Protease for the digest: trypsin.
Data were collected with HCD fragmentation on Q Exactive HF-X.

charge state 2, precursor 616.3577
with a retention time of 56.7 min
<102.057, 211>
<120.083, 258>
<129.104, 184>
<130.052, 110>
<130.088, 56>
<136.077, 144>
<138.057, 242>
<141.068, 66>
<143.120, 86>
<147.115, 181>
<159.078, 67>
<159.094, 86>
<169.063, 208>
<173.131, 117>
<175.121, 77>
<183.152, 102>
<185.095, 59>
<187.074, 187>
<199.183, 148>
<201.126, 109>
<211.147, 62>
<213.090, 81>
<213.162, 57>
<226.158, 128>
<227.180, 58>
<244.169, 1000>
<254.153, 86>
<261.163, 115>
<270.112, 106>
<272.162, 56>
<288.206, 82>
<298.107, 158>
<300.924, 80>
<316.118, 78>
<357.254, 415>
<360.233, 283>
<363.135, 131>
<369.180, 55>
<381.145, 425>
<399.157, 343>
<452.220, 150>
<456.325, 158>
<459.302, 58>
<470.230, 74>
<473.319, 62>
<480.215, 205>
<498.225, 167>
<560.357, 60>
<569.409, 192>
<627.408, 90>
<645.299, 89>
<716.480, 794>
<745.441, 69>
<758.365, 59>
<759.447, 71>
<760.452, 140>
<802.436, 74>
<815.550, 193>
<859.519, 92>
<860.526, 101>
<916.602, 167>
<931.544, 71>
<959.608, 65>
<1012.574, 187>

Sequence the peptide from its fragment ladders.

The uncharged mass of the precursor at m/z 616.3577 (2+) is 1230.701 Da.

y series | from C-terminus | start H2O + H+ (19.018):
y1 147.115: +128.097 = K
y2 244.169: +97.054 = P
y3 357.254: +113.085 = L/I
y4 456.325: +99.071 = V
y5 569.409: +113.084 = L/I
y6 716.480: +147.071 = F
y7 815.550: +99.070 = V
y8 916.602: +101.052 = T
From the end of the y ladder to the whole peptide (MH+): 315.11 = a gap that could be E + W

b ions, from the N-terminus, starting at a proton (1.007):
b? 187.074: +186.067 = a gap that could be W, or A + D, or E + G
b? 316.118: +129.044 = E

These singly charged ions give only part of the sequence: (186.067 Da)ETVFLVLPK. Read L as L or I.

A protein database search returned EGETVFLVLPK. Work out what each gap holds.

The gap of 186.067 is EG, calculated 186.064.
Its calculated mass is 1230.686 Da, and the precursor gives 1230.701.

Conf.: 0.99
Fragment ions:
244.169: y2
716.480: y6
357.254: y3
399.157: b4-18
360.233: int VFL
120.083: F immonium
102.057: a1
169.063: b2-18
815.550: y7
569.409: y5
187.074: b2
129.104: y1-18
147.115: y1
498.225: b5-18
916.602: y8
298.107: b3-18
456.325: y4
226.158: y2-18
173.131: int TV-28
261.163: int FL
201.126: int TV
183.152: int LP-28
645.299: b6-18
316.118: b3
159.078: a2
211.147: int LP
473.319: int FLVL
459.302: int VFLV
213.162: int LV
130.088: y1-17